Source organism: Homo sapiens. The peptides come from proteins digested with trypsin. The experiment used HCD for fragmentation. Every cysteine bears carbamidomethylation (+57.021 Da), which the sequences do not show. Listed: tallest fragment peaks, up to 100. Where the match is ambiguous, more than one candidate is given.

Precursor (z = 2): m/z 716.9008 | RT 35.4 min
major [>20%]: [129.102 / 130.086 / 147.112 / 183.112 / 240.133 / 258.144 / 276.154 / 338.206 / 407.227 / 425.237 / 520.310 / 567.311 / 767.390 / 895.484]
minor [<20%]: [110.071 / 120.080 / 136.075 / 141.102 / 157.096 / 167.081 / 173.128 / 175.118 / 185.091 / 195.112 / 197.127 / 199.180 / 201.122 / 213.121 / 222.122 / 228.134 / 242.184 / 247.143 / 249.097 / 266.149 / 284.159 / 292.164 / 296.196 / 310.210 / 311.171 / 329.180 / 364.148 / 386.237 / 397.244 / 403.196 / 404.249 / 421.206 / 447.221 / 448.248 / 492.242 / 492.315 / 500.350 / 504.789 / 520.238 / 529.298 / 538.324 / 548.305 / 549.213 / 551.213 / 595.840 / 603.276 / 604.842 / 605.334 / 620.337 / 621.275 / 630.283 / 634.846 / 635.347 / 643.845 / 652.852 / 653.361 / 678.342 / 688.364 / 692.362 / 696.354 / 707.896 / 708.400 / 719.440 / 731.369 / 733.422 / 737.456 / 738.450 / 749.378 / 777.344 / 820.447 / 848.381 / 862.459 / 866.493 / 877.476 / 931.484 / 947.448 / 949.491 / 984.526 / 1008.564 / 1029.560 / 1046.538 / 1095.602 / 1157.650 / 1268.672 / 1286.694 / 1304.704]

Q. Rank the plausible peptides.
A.
1. (pyro)-QLLSLKAEYKEK, 99%

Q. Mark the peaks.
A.
ion	m/z
y1-18	129.102
b4-18	407.227
y6	767.390
y7	895.484
b4	425.237
y2-18	258.144
y4	567.311
b3	338.206
internal-LS-18	183.112
y2	276.154
b5-18	520.310
y1-17	130.086
y1	147.112
internal-YK	292.164
internal-KAEY	492.242
parent-18^2+ isotope	708.400
b8	866.493
b7	737.456
internal-LS-28	173.128
y5	696.354
y8	1008.564
y9	1095.602
parent-18^2+	707.896
y6-18	749.378
b11^2+	643.845
y9^2+	548.305
internal-LS	201.122
y3	404.249
b7-18	719.440
a3	310.210
a4	397.244
Imm-Y	136.075
b11-18^2+ isotope	635.347
b10	1157.650
b11-18^2+	634.846
internal-KAE	329.180
internal-LK	242.184
a2	197.127
internal-EYK	421.206
b11-18	1268.672
y7-18	877.476
y5-18	678.342
b11	1286.694
y3-18	386.237
internal-AEY	364.148
y7^2+	448.248
y10^2+	604.842
b5	538.324
b9	1029.560
y8^2+	504.789
y10-18^2+	595.840
internal-EYK-18	403.196
internal-KAE-18	311.171

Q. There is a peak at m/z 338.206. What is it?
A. m/z 338.206 is due to b3, that is, the first 3 residues (QLL), charge 1+.

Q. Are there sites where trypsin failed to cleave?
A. 2 missed, following K6 and K10.

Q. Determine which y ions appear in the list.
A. y1, y2, y3, y4, y5, y6, y7, y8, y9 and y10.

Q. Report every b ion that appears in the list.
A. b3, b4, b5, b7, b8, b9, b10 and b11.